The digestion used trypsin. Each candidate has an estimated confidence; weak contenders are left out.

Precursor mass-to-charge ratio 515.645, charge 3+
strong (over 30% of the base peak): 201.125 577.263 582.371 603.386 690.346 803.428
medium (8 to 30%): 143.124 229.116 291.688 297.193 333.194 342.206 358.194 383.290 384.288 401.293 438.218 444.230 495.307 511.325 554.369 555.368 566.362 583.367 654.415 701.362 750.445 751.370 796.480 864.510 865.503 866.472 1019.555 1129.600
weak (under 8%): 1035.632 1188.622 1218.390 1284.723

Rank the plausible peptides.
  RILQAVNFPFLVK	99%

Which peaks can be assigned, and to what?
603.386  y5
750.445  y6
864.510  y7
383.290  b3
511.325  b4
582.371  b5
291.688  b5++
554.369  a5
384.288  b3 isotope
583.367  b5 isotope

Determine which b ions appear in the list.
b3, b4 and b5.